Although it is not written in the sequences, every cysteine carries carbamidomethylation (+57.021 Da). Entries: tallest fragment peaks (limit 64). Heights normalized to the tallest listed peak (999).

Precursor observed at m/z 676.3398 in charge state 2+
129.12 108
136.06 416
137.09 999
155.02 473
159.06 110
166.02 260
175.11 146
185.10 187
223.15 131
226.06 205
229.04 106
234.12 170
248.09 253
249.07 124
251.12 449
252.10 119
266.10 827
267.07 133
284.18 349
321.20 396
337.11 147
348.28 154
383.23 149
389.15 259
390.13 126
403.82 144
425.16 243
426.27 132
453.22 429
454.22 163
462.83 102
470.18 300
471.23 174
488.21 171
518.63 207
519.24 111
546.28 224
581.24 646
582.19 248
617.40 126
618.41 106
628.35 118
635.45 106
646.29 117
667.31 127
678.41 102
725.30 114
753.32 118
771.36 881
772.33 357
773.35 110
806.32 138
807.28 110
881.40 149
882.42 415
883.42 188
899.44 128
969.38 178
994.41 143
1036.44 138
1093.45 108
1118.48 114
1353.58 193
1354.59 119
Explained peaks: y1 at 155.02; y2 at 284.18; y3 at 383.23; y4 at 546.28; y6 at 771.36; y7 at 899.44; y8 at 1036.44; b4 at 453.22; b5 at 581.24; b6 at 678.41; b7 at 806.32; b7 2+ at 403.82; b8 at 969.38; y1-H2O at 137.09; y2-H2O at 266.10; y7-H2O at 881.40; y7-NH3 at 882.42; b2-H2O at 185.10; a2 at 175.11; a4 at 425.16; p-H2O 2+ at 667.31; imm. Y at 136.06; b4 isotope at 454.22; b5 isotope at 582.19; y6 isotope at 772.33; y7-NH3 isotope at 883.42
Best candidate: DSLHQPQYVEK(+8)
How sure: firm, 99%
Modified residues: a heavy SILAC label on K11
Calculated mass: 1350.6659 Da
Precursor error: -0.7 ppm
Intensity explained: 58%
Residues the ladder does not order: D1-L3

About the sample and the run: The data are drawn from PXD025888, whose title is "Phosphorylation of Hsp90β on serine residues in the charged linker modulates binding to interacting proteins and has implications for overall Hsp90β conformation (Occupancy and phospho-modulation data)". The sample was obtained from Homo sapiens. Instrument | Orbitrap Fusion. Fragment masses are of low resolution, good to about 0.5 m/z.